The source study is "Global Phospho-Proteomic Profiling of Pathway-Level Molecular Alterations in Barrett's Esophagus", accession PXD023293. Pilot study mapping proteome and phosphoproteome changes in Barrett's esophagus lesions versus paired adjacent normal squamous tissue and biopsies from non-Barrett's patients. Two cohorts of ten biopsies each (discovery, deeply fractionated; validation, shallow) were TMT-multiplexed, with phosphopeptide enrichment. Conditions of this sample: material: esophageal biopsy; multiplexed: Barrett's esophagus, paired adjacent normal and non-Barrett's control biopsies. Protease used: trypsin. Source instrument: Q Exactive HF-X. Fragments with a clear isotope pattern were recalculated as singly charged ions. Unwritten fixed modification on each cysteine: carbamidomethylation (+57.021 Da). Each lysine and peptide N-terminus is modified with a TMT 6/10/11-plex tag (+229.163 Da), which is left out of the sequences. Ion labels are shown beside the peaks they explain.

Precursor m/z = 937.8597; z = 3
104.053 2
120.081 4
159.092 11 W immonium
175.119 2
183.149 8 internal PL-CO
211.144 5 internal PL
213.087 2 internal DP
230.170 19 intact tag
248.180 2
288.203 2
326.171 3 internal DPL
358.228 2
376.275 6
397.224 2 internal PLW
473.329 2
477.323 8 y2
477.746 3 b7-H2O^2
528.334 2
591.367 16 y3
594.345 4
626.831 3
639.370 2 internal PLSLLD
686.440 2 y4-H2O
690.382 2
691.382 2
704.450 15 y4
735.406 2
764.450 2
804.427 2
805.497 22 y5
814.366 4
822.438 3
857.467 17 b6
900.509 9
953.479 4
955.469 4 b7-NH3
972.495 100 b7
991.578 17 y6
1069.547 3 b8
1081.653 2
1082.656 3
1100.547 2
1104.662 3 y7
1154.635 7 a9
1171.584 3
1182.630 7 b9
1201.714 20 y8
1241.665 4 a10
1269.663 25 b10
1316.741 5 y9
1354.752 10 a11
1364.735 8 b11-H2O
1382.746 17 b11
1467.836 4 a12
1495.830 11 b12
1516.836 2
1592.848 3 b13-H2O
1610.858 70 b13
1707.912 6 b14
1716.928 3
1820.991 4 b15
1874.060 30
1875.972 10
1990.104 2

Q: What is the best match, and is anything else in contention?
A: ATRPSDDPLSLLDPLWTLNKT [very high, 99%]

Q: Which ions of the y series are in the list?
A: y2, y3, y4, y5, y6, y7, y8 and y9.